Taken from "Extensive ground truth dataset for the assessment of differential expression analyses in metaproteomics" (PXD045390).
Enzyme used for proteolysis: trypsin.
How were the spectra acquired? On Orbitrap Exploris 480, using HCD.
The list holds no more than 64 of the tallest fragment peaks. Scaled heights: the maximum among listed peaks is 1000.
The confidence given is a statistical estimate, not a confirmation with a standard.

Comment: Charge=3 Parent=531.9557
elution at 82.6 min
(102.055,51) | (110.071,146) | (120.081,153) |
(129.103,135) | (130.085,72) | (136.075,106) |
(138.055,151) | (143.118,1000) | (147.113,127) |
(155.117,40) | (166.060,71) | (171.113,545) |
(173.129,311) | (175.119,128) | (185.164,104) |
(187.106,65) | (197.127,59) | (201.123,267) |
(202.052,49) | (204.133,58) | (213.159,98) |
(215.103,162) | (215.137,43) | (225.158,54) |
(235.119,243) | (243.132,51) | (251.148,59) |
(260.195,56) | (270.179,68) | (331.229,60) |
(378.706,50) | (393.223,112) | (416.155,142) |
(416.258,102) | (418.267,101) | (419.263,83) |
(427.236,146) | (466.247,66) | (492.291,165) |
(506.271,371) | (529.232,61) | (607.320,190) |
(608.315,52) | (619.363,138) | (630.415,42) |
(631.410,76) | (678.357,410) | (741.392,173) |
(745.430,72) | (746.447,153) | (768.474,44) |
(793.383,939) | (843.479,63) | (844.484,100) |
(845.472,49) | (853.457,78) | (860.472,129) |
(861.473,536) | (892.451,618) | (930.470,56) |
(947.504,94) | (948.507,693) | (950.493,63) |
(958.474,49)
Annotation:
175.119: y(1)
506.271: y(4)
619.363: y(5)
378.706: y(6)++
853.457: y(7)
427.236: y(7)++
213.159: b(2)
741.392: b(6)
950.493: y(8)-H2O
185.164: a(2)
110.071: imm. H
120.081: imm. F
136.075: imm. Y
Putative IDs:
1. VLIHYDPHLPFSR (confident)
Elemental formula: C76H112N20O18 | Theoretical neutral mass: 1592.8463 Da | Cleavages seen: 6 of 12 | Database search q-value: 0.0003 | Stretches of unproven order: V1-L2, I3-D6, P10-S12
Probable second peptide in the scan: GIVDADVAFR/2 at m/z 531.78, with b(2) 171.113, b(3) 270.179, y(3) 393.223, y(4) 492.291, y(5) 607.320, y(6) 678.357, y(7) 793.383, y(8) 892.451